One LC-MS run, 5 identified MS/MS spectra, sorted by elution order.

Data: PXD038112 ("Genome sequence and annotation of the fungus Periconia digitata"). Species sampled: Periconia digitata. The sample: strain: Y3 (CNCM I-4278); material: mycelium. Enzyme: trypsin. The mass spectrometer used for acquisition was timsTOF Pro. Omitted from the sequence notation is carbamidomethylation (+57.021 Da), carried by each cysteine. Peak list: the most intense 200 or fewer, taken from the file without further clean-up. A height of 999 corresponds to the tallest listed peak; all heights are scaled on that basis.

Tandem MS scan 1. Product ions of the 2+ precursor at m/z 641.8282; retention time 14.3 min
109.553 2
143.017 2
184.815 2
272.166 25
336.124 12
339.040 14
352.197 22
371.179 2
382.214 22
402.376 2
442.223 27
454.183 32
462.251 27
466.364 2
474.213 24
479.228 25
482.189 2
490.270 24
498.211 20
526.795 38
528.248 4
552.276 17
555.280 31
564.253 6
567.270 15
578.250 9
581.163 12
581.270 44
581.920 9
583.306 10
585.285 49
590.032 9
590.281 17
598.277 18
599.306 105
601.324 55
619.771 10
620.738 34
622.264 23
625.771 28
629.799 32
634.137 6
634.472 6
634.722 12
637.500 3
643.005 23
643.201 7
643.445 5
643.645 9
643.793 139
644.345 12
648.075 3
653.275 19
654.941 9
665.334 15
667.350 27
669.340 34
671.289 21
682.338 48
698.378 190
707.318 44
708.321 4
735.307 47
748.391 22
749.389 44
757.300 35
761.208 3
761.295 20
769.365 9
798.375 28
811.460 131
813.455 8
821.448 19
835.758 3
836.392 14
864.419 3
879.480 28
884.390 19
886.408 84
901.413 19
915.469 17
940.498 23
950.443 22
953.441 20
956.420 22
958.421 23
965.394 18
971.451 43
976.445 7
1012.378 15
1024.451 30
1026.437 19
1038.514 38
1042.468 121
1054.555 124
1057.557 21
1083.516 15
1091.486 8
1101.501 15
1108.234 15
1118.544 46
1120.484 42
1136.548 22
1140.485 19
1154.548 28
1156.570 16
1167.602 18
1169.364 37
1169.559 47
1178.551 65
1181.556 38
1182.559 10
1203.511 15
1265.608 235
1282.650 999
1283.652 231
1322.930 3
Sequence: LDNEIVHESVK
Estimated confidence: confident, 99%
Could also be: -
Chemical formula: C55H91N15O20
Precursor mass error: -11.4 ppm
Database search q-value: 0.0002
Order not fixed by the main ion series: S9-V10
Ion assignments:
454.183,b4-H2O
462.251,y4
567.270,b5-H2O
585.285,b5
599.306,y5
698.378,y6
811.460,y7
940.498,y8
950.443,b8
1054.555,y9
1118.544,b10-H2O
1136.548,b10
1169.559,y10
1282.650,parent
1283.652,parent isotope

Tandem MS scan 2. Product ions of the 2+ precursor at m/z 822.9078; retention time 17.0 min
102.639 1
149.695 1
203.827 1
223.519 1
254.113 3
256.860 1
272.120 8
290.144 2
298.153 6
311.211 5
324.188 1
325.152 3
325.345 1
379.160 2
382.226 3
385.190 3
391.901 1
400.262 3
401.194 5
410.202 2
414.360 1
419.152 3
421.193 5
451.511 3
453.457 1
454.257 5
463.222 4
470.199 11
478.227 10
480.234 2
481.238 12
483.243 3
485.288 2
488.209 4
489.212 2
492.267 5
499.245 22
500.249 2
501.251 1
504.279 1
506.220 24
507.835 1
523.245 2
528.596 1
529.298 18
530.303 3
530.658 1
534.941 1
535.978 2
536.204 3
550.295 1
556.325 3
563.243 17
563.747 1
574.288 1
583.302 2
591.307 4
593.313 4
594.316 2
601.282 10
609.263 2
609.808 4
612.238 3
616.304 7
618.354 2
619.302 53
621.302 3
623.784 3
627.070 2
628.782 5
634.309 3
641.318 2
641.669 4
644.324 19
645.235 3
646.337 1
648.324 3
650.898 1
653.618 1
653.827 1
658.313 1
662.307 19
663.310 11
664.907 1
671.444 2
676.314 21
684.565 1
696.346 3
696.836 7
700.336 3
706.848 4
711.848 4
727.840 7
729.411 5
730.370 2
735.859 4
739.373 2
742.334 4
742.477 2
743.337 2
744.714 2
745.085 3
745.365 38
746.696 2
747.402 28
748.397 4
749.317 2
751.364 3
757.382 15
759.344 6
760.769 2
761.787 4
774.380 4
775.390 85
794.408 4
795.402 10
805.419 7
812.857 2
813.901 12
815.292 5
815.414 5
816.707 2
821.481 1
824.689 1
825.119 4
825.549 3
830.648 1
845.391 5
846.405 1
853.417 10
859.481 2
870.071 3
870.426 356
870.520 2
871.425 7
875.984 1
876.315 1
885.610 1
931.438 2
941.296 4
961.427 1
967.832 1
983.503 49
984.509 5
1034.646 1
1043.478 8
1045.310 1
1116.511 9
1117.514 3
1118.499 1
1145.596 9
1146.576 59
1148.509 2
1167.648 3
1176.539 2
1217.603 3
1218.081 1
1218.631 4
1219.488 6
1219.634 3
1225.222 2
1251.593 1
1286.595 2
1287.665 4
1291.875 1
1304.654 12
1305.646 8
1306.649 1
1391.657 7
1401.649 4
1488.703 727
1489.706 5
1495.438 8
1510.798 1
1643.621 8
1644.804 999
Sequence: GVPSSAYIPEDERPK
Estimated confidence: probable, 90%
Could also be: -
Chemical formula: C72H113N19O25
Precursor mass error: -8.8 ppm
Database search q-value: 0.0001
Order not fixed by the main ion series: P9-E10, P14-K15
Ion assignments:
254.113,int PSS-H2O
272.120,int PSS
400.262,y3
410.202,b5-H2O
481.238,b6-H2O
483.243,y8-H2O 2+
499.245,b6
500.249,b6 isotope
501.251,b6 2nd isotope
506.220,int PSSAY
529.298,y4
530.303,y4 isotope
619.302,int PSSAYI
634.309,a7
644.324,y5
662.307,b7
663.310,b7 isotope
696.346,y12 2+
735.859,y13-H2O 2+
757.382,b8-H2O
775.390,b8
794.408,y14 2+
813.901,parent-H2O 2+
870.426,y7
871.425,y7 isotope
983.503,y8
984.509,y8 isotope
1116.511,b11
1117.514,b11 isotope
1146.576,y9
1217.603,y10
1304.654,y11
1305.646,y11 isotope
1306.649,y11 2nd isotope
1391.657,y12
1401.649,b13
1488.703,y13
1489.706,y13 isotope
1644.804,parent

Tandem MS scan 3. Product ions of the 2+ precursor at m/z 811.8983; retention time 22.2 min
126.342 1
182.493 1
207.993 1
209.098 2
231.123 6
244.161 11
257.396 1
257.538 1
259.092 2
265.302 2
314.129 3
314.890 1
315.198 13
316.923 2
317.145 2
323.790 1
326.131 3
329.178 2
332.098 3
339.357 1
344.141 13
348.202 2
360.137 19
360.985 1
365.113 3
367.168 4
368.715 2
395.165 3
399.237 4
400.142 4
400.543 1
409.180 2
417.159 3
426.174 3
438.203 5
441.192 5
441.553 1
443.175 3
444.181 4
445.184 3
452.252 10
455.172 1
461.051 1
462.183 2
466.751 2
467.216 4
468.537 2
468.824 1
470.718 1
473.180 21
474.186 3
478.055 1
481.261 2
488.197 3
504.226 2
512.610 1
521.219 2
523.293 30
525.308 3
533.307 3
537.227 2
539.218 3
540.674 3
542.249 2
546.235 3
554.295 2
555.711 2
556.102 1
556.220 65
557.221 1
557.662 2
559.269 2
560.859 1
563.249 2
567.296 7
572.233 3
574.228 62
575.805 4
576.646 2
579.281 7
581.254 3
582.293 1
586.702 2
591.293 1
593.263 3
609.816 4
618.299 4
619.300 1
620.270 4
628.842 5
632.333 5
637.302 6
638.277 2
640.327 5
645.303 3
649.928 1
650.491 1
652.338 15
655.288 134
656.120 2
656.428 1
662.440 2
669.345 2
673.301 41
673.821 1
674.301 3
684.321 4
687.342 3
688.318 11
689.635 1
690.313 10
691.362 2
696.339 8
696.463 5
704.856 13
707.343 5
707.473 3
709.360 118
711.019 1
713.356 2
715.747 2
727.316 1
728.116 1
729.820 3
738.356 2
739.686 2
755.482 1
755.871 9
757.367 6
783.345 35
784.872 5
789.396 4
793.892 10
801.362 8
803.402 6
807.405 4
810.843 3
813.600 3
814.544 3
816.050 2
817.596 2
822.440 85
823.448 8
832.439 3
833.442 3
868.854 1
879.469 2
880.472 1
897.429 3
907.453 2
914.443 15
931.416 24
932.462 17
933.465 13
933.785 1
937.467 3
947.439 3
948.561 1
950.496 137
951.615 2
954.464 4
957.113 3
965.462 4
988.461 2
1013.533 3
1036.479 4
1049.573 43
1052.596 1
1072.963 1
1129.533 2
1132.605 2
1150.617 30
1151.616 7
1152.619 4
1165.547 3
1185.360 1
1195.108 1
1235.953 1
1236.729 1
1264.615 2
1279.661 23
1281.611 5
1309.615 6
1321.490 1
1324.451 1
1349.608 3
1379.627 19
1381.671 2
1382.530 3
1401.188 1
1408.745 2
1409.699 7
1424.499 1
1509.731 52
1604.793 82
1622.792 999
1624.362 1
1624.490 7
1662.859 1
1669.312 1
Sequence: (ac)-ATEETVQLGEAHAPK
Estimated confidence: confident, 99%
Could also be: -
Chemical formula: C69H111N19O26
Precursor mass error: -7.8 ppm
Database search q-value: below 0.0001
Order not fixed by the main ion series: P14-K15
Ion assignments:
244.161,y2
259.092,int EE
315.198,y3
326.131,b3-H2O
329.178,int TVQ
344.141,b3
360.137,int TEE
395.165,int GEAH
409.180,int EAHA
452.252,y4
455.172,b4-H2O
466.751,y9-H2O 2+
473.180,b4
474.186,b4 isotope
523.293,y5
546.235,a5
556.220,b5-H2O
557.221,b5-H2O isotope
567.296,y11-NH3 2+
574.228,b5
575.805,y11 2+
640.327,y12 2+
645.303,a6
652.338,y6
655.288,b6-H2O
673.301,b6
674.301,b6 isotope
690.313,b13 2+
696.339,y13-NH3 2+
704.856,y13 2+
709.360,y7
783.345,b7-H2O
801.362,b7
822.440,y8
823.448,y8 isotope
897.429,b8-NH3
914.443,b8
950.496,y9
1049.573,y10
1132.605,y11-H2O
1150.617,y11
1151.616,y11 isotope
1152.619,y11 2nd isotope
1279.661,y12
1379.627,b13
1509.731,y14
1622.792,parent

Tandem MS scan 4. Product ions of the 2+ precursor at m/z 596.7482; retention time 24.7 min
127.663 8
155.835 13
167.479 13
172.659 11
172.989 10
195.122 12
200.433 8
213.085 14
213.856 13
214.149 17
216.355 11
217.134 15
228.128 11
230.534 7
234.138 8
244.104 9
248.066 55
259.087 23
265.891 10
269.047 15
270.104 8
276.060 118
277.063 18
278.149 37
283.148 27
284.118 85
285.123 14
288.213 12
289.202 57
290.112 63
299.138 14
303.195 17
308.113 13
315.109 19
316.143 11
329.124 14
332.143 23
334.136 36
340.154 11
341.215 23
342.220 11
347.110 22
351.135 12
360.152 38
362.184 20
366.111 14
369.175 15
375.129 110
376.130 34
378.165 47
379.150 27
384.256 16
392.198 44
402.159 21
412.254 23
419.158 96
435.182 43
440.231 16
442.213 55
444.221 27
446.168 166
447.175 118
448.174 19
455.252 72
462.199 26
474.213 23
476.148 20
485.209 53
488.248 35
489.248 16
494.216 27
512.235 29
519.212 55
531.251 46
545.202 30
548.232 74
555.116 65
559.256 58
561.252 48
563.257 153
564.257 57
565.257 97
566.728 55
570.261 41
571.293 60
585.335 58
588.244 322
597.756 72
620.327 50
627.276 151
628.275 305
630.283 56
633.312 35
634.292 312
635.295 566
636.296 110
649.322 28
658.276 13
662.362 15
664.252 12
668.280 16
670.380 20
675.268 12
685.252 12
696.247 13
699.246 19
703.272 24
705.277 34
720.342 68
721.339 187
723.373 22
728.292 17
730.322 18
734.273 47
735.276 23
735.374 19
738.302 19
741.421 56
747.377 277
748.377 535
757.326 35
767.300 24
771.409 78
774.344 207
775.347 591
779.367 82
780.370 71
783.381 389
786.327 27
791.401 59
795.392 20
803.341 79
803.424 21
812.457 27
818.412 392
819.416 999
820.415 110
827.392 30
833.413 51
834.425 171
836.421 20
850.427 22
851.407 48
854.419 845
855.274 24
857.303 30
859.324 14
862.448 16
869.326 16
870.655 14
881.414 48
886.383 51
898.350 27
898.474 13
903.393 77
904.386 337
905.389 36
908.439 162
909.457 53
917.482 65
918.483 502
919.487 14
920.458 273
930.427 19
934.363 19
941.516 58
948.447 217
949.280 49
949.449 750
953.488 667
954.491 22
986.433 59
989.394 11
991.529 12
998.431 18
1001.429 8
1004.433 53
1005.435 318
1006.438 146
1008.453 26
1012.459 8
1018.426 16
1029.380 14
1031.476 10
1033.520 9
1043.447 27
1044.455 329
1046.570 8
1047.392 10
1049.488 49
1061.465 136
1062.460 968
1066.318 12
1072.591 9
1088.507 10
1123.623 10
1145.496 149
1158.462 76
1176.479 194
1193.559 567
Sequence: MGTEFGEYMK
Estimated confidence: probable, 90%
Could also be: -
Chemical formula: C52H77N11O17S2
Precursor mass error: -10.2 ppm
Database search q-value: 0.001
Order not fixed by the main ion series: E7-Y8, M9-K10
Ion assignments:
278.149,y2
290.112,b3
419.158,b4
494.216,y8-NH3 2+
570.261,y4
588.244,parent-NH3 2+
627.276,y5
734.273,b7-H2O
735.276,b7-H2O isotope
757.326,y6-NH3
774.344,y6
903.393,y7
986.433,y8-H2O
1004.433,y8
1043.447,y9-H2O
1044.455,y9-NH3
1061.465,y9

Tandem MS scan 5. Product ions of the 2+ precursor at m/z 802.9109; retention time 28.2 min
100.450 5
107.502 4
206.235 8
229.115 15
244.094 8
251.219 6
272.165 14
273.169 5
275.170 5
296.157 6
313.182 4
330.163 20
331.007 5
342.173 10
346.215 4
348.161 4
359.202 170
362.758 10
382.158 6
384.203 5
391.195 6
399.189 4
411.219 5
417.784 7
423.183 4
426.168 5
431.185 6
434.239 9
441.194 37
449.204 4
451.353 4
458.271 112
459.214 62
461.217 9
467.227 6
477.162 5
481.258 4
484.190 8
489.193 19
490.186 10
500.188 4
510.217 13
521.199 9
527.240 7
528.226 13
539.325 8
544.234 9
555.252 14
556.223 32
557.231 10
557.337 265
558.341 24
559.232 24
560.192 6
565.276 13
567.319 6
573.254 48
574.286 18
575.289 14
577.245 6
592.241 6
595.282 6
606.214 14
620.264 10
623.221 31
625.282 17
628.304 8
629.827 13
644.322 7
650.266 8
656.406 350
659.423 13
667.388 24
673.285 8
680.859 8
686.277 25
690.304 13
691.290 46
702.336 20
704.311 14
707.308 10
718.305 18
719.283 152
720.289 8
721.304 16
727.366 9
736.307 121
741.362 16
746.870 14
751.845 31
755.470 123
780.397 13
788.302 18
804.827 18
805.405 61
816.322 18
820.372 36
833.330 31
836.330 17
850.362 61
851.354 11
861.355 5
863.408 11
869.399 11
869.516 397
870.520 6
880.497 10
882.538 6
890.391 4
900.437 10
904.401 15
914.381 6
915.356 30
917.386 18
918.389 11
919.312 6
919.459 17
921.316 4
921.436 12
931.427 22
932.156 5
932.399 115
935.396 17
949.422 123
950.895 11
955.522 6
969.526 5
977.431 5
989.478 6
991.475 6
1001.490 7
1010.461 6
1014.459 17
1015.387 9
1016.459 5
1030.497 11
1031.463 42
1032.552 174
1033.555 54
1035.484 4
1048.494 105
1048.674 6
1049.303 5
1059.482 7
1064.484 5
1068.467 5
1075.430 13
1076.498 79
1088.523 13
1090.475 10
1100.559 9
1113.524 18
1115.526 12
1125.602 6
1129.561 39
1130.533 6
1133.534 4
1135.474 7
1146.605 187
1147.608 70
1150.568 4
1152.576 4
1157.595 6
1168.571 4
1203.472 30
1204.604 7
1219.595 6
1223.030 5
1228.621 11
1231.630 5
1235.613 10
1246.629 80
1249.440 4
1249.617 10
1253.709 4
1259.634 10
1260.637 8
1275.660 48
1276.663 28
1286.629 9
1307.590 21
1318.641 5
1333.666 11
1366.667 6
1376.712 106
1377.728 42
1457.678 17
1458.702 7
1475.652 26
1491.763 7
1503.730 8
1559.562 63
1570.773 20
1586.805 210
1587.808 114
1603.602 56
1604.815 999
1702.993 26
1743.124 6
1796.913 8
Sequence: LDTENYNVVVVSPR
Estimated confidence: confident, 99%
Could also be: -
Chemical formula: C70H113N19O24
Precursor mass error: -8.3 ppm
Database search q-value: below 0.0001
Order not fixed by the main ion series: P13-R14
Ion assignments:
229.115,b2
244.094,int EN
330.163,b3
342.173,y3-NH3
359.202,y3
441.194,b4-H2O
458.271,y4
459.214,b4
521.199,int ENYN
539.325,y5-H2O
555.252,b5-H2O
556.223,b5-NH3
557.231,b5-NH3 isotope
557.337,y5
558.341,y5 isotope
573.254,b5
629.827,y11-NH3 2+
656.406,y6
718.305,b6-H2O
719.283,b6-NH3
720.289,b6-NH3 isotope
736.307,b6
755.470,y7
833.330,b7-NH3
850.362,b7
869.516,y8
870.520,y8 isotope
931.427,b8-H2O
932.399,b8-NH3
949.422,b8
1030.497,b9-H2O
1031.463,b9-NH3
1048.494,b9
1129.561,b10-H2O
1130.533,b10-NH3
1146.605,y10
1147.608,y10 isotope
1228.621,b11-H2O
1246.629,b11
1275.660,y11
1276.663,y11 isotope
1333.666,b12
1376.712,y12
1491.763,y13
1604.815,parent